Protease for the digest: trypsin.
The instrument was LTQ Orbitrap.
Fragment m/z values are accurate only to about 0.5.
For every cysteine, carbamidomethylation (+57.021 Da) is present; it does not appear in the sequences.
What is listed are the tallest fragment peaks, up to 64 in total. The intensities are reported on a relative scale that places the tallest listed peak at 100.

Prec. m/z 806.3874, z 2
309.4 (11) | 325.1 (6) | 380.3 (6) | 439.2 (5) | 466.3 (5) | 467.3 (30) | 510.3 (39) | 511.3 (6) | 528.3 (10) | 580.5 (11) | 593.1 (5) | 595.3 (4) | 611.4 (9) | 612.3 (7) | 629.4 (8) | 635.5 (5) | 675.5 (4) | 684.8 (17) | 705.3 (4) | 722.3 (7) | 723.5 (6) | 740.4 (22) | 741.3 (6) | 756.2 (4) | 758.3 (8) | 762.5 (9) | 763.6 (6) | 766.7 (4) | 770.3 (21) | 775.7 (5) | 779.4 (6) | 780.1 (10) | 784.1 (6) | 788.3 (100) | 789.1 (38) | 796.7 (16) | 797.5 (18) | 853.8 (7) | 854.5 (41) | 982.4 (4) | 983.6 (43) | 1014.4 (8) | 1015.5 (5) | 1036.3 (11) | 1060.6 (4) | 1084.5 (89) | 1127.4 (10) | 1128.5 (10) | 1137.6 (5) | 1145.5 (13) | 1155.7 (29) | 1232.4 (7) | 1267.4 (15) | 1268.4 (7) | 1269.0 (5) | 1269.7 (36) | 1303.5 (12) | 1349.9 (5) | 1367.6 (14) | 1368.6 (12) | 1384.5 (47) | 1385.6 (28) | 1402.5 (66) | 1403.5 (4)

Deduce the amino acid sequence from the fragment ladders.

The precursor has m/z 806.3874 and charge 2+, which gives a neutral mass of 1610.760 Da.

The y series goes from the C-terminus, and its starting value is water plus a proton (19.018):
y ion 309.4: +290.4 = unidentified residues
y ion 380.3: +70.9 = A
y ion 467.3: +87.0 = S
y ion 580.5: +113.2 = L/I
y ion 740.4: +159.9 = C(+57.02)
y ion 854.5: +114.1 = N
y ion 983.6: +129.1 = E
y ion 1084.5: +100.9 = T
y ion 1155.7: +71.2 = A
y ion 1269.7: +114.0 = N
Last y ion to whole peptide (MH+): 342.1 = a gap (could be R + W, in either order)

b series | from N-terminus | start H+ (1.007):
b ion 528.3: +527.3 = unidentified residues
b ion 629.4: +101.1 = T
b ion 758.3: +128.9 = E
b ion 1145.5: +387.2 = unidentified residues
b ion 1232.4: +86.9 = S
b ion 1303.5: +71.1 = A
b ion 1402.5: +99.0 = V
How far from the last b ion to MH+ minus water? 191.3 = unidentified residues

What the steps support is [342.1]NATENCLSAV[191.3]; they leave the rest open. L stands for leucine or isoleucine, which have the same mass.

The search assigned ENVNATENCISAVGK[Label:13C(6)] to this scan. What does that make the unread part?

342.1: ENV, 342.154 by calculation
191.3: GK[Label:13C(6)], 191.137 by calculation
Total: 1610.767 Da calculated, 1610.760 Da from the precursor.

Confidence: very strong, 99%
Identified fragments: 309.4 y3, 380.3 y4, 467.3 y5, 580.5 y6, 740.4 y7, 854.5 y8, 983.6 y9, 1084.5 y10, 1155.7 y11, 1269.7 y12, 635.5 y12++, 684.8 y13++, 528.3 b5, 629.4 b6, 758.3 b7, 1145.5 b10, 1232.4 b11, 1303.5 b12, 1402.5 b13, 722.3 y7-H2O, 1137.6 y11-H2O, 325.1 b3-H2O, 439.2 b4-H2O, 510.3 b5-H2O, 611.4 b6-H2O, 1014.4 b9-H2O, 1127.4 b10-H2O, 1128.5 b10-NH3, 1384.5 b13-H2O, 797.5 precursor-H2O++, 1403.5 b13 isotope